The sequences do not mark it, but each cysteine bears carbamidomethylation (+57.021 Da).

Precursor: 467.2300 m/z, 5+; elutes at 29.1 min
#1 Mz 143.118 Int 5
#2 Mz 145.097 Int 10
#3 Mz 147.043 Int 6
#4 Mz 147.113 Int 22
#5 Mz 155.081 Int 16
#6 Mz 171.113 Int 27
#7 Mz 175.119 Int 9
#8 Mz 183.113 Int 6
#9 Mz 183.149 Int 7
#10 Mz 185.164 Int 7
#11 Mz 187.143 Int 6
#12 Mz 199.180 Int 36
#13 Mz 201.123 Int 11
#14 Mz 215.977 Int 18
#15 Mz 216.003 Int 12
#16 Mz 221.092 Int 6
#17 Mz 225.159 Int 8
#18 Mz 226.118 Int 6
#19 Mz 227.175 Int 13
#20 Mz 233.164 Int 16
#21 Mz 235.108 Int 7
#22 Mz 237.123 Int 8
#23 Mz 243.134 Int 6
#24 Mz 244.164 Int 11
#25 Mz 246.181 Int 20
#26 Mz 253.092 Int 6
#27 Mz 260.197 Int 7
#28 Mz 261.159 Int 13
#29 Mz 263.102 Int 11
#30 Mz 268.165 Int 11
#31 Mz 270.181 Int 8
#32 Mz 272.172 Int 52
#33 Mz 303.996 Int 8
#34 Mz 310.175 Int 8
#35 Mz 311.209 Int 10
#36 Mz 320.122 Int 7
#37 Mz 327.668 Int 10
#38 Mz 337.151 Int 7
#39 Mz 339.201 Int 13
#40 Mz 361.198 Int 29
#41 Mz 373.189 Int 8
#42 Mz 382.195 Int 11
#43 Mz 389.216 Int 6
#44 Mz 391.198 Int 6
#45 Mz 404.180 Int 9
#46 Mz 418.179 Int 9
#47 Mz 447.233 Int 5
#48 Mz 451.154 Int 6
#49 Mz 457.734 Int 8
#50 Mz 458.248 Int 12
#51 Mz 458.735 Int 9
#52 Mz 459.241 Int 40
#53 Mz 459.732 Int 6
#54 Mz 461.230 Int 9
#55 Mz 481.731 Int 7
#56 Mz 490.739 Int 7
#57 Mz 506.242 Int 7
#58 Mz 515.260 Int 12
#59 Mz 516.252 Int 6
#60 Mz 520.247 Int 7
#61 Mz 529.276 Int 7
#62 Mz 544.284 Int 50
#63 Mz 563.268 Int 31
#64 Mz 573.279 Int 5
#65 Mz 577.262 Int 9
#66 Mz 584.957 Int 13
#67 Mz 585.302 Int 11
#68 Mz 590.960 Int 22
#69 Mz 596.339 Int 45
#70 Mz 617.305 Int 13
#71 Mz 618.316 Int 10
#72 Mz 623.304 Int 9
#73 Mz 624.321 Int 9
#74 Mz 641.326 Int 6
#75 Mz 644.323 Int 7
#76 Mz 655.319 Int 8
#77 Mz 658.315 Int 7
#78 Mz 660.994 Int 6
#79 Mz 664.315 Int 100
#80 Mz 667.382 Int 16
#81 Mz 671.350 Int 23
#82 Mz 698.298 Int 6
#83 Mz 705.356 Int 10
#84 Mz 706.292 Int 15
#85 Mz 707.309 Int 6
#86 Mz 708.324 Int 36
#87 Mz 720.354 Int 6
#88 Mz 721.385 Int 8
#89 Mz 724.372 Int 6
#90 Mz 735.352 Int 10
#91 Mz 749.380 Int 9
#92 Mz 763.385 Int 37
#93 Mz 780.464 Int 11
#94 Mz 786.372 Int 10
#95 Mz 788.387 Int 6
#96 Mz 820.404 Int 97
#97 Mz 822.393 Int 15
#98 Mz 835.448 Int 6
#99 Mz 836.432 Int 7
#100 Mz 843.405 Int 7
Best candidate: YGNQVGEHTLGPVHTHSAHYK 0.90
Modifications: none
Calculated mass: 2331.1145 Da
Error: -0.4 ppm
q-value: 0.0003
Fragment matches:
m/z 147.113: y1
m/z 310.175: y2
m/z 447.233: y3
m/z 843.405: y7
m/z 490.739: y8^2
m/z 617.305: y11^2
m/z 724.372: y13^2
m/z 590.960: y16^3
m/z 221.092: b2
m/z 481.731: y8-18^2
Likely also present: LGVTSDDVK, charge 2, m/z 467.25; its peaks: b2 171.113, y2 246.181, b3 270.181, y5 563.268, y6 664.315, y7 763.385, y8 820.404

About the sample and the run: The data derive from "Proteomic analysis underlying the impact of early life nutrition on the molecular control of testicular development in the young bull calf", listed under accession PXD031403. Species: Bos taurus. Experimental condition: material: testes parenchyma. Digestion was done with trypsin. Run on Q Exactive, fragmented with HCD.